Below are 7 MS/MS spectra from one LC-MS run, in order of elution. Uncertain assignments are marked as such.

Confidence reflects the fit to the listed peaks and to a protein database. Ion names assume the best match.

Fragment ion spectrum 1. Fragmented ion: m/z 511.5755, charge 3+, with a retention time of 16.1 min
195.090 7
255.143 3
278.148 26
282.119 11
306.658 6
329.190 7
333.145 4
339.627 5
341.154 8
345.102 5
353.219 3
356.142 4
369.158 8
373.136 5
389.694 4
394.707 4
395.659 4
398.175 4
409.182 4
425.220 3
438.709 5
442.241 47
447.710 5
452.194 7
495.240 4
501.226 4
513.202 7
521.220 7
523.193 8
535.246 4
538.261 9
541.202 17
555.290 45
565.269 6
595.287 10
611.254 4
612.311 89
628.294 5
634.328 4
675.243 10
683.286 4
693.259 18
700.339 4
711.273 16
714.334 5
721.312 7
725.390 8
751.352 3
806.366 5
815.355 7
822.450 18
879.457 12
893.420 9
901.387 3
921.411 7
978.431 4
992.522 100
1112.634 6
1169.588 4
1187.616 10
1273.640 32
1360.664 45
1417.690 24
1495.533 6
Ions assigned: [(195.090, "internal GH"), (255.143, "y2-NH3"), (278.148, "y5++"), (282.119, "internal SGH"), (306.658, "y6++"), (329.190, "y3"), (356.142, "b8++"), (395.659, "b9-H2O++"), (425.220, "y4-NH3"), (442.241, "y4"), (523.193, "b6-H2O"), (538.261, "y5-NH3"), (541.202, "b6"), (555.290, "y5"), (595.287, "y6-NH3"), (612.311, "y6"), (693.259, "b8-H2O"), (700.339, "y15-H2O++"), (711.273, "b8"), (725.390, "y7"), (822.450, "y8"), (879.457, "y9"), (893.420, "a10"), (921.411, "b10"), (978.431, "b11"), (992.522, "y10"), (1169.588, "y12-NH3"), (1273.640, "y13"), (1360.664, "y14"), (1417.690, "y15")]
Plausible peptides: {"DGSSGHP[Oxidation]GPIGP[Oxidation]P[Oxidation]GPR": "likely"}

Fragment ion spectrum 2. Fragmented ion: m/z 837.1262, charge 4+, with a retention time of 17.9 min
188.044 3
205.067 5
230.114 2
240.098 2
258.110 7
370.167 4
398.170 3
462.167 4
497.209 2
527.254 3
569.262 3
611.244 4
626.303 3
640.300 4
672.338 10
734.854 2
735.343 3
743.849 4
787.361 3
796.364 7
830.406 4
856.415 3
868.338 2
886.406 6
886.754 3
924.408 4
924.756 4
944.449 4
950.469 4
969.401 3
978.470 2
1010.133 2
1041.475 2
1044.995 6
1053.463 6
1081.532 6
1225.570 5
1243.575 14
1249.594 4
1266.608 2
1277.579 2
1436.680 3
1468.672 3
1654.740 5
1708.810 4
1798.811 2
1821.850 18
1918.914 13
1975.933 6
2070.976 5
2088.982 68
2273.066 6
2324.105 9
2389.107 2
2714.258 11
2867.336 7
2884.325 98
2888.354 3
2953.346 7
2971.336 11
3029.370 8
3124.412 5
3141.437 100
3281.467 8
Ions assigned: [(205.067, "b2"), (240.098, "internal P[Oxidation]GS-H2O"), (258.110, "internal P[Oxidation]GS"), (398.170, "b5-CH4SO"), (462.167, "b5"), (640.300, "y20+++"), (886.406, "y28+++"), (950.469, "y10"), (1010.133, "y33+++"), (1044.995, "y22++"), (1243.575, "y26-NH3++"), (1436.680, "y15"), (1708.810, "y18"), (1821.850, "y19"), (1918.914, "y20"), (1975.933, "y21"), (2070.976, "y22-H2O"), (2088.982, "y22"), (2389.107, "y25"), (2714.258, "y29"), (2867.336, "y31-NH3"), (2884.325, "y31"), (2953.346, "y32-H2O"), (2971.336, "y32"), (3124.412, "y34-NH3"), (3141.437, "y34")]
Plausible peptides: {"GM[Oxidation]P[Oxidation]GSP[Oxidation]GGPGNDGKP[Oxidation]GPP[Oxidation]GSQGESGRP[Oxidation]GPP[Oxidation]GPSGPR": "long shot"}

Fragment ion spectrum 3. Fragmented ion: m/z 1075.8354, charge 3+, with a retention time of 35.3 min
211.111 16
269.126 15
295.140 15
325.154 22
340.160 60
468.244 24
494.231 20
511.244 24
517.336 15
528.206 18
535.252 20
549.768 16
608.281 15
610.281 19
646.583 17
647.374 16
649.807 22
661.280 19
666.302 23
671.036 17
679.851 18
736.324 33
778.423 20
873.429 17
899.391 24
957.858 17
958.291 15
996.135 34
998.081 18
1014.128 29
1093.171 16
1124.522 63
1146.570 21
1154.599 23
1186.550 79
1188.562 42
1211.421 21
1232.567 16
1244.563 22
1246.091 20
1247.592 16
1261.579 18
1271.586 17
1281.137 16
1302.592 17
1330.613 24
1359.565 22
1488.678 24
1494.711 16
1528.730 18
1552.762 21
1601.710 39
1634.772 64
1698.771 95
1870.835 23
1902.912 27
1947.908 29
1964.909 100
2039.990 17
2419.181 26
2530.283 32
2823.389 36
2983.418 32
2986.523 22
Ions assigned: [(340.160, "b5"), (494.231, "b7"), (535.252, "internal PP[Oxidation]GPP[Oxidation]G"), (736.324, "b9"), (1124.522, "y24++"), (1186.550, "y11"), (1188.562, "y25++"), (1330.613, "y13"), (1488.678, "y15"), (1601.710, "y16"), (1634.772, "y17-CH4SO"), (1698.771, "y17"), (1947.908, "y20-H2O"), (1964.909, "b24-H2O"), (2983.418, "y32")]
Plausible peptides: {"GGAGPPGP[Oxidation]EGGKGPAGPP[Oxidation]GPP[Oxidation]GTSGPP[Oxidation]GLQGM[Oxidation]P[Oxidation]GER": "long shot", "GGAGPP[Oxidation]GPEGGKGP[Oxidation]AGPPGPP[Oxidation]GTSGPP[Oxidation]GLQGM[Oxidation]P[Oxidation]GER": "long shot"}

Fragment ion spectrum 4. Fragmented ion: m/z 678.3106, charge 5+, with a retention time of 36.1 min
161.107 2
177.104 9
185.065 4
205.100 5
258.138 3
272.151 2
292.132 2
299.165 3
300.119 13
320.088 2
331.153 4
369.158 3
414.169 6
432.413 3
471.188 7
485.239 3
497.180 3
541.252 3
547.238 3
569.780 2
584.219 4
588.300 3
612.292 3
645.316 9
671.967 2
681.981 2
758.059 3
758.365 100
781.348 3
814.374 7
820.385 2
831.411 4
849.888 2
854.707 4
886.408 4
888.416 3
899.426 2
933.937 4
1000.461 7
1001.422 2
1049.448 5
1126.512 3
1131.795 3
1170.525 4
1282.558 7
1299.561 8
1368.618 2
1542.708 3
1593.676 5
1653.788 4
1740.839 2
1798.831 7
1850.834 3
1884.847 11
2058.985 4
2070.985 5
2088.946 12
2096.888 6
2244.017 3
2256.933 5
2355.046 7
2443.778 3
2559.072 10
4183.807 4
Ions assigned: [(177.104, "a2"), (205.100, "b2"), (292.132, "b3"), (300.119, "internal GEP[Oxidation]"), (588.300, "y5"), (645.316, "y6"), (758.365, "y7"), (814.374, "b18-H2O++"), (886.408, "y9"), (1000.461, "y10"), (1282.558, "y13-NH3"), (1299.561, "y13"), (1368.618, "y14-H2O"), (2088.946, "b23"), (2559.072, "b28")]
Plausible peptides: {"GFSGLDGAKGDTGP[Oxidation]AGP[Oxidation]KGEP[Oxidation]GSP[Oxidation]GENGAP[Oxidation]GQMGPR": "long shot"}

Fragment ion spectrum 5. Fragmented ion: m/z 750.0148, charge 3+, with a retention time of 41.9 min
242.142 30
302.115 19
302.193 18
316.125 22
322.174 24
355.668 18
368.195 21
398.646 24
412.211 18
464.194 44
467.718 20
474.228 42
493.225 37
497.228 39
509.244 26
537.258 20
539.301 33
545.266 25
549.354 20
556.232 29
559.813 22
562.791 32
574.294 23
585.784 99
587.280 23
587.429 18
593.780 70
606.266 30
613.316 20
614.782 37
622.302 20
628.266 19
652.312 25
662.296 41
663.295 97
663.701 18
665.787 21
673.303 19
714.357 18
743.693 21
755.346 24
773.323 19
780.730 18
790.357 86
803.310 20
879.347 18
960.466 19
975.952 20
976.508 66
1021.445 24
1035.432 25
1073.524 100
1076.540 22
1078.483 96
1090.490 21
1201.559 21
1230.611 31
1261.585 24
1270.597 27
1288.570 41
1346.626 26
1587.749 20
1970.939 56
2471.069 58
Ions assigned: [(474.228, "y4"), (509.244, "b6"), (537.258, "y10++"), (585.784, "y11++"), (662.296, "y6"), (773.323, "y7-NH3"), (790.357, "y7"), (960.466, "y9"), (1021.445, "b12"), (1073.524, "y10"), (1078.483, "b13"), (1288.570, "b15")]
Plausible peptides: {"GPAGP[Oxidation]P[Oxidation]GPP[Oxidation]GTSGPP[Oxidation]GLQGMP[Oxidation]GER": "long shot", "GP[Oxidation]AGPP[Oxidation]GPP[Oxidation]GTSGPP[Oxidation]GLQGMP[Oxidation]GER": "long shot", "GPAGPP[Oxidation]GP[Oxidation]P[Oxidation]GTSGPP[Oxidation]GLQGMP[Oxidation]GER": "long shot"}

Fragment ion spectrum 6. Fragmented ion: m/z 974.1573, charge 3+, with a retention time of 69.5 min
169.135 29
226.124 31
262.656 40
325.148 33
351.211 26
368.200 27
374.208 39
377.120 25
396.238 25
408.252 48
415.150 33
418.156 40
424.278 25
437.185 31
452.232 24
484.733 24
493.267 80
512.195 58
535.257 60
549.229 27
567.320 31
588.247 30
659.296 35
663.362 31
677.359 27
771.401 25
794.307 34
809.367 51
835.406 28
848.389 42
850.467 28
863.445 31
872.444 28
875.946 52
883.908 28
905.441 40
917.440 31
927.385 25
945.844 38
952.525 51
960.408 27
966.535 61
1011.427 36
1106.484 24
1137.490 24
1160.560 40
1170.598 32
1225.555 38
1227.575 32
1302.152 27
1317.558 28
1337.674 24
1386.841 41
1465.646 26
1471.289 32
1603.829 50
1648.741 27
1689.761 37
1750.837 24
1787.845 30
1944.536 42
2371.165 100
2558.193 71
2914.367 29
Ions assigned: nothing assigned
Plausible peptides: no confident match

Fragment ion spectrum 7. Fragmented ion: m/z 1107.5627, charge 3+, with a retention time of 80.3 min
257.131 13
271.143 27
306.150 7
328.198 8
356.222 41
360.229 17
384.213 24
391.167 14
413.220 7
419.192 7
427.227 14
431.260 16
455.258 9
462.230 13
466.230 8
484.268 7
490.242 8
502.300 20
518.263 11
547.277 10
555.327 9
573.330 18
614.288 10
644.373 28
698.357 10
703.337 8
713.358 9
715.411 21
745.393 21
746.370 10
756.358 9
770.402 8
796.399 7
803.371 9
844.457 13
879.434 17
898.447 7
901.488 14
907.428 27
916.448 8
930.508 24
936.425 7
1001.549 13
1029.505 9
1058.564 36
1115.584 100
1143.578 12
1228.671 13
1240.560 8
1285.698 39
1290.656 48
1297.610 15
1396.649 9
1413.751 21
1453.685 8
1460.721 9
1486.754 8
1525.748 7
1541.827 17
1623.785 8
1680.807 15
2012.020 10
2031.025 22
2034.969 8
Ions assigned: [(271.143, "b4"), (360.229, "y4"), (419.192, "internal PTYG"), (431.260, "y5"), (502.300, "y6"), (518.263, "internal PTYGV"), (573.330, "y7"), (644.373, "y8"), (698.357, "y18-H2O++"), (715.411, "y9"), (745.393, "b8"), (901.488, "b10"), (930.508, "y11"), (1001.549, "y12"), (1058.564, "y13"), (1115.584, "y14"), (1143.578, "b14"), (1228.671, "y15"), (1285.698, "y16"), (1290.656, "b15"), (1413.751, "y18"), (1460.721, "b17"), (1525.748, "y36++"), (1541.827, "y20"), (1623.785, "b18"), (1680.807, "b19"), (2031.025, "y25")]
Plausible peptides: {"GGVGIPTYGVGAGGFP[Oxidation]GYGVGAGAGLGGASQAAAAAAAAK": "likely"}

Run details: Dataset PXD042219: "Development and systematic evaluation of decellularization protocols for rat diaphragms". Sample: Rattus norvegicus. Digestion enzyme: trypsin. Instrument: impact II.